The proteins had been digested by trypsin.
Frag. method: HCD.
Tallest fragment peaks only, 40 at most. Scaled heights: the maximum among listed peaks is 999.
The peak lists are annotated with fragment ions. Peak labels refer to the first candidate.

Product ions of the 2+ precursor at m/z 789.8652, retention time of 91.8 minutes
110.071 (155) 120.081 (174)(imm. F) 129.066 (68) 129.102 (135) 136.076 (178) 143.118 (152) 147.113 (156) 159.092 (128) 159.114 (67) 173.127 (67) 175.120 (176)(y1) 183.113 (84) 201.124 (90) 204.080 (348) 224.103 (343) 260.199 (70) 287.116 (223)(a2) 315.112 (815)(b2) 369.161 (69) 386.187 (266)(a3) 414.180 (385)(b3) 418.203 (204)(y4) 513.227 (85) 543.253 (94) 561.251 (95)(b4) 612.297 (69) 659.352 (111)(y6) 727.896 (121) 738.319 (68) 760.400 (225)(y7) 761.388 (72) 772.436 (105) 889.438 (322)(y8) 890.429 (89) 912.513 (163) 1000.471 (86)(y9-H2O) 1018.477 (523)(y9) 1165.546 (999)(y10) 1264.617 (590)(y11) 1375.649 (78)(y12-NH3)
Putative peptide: [+26.0157]-C[+57.0215]QVFEETQIGGER
P(correct): 90%
Calculated monoisotopic mass: 1577.7144 Da
Backbone bonds with an ion: 8 of 12
From protein: T-complex protein 1 subunit eta (Cct7, P80313)
Position in protein: 345-357
Taxon: Mus musculus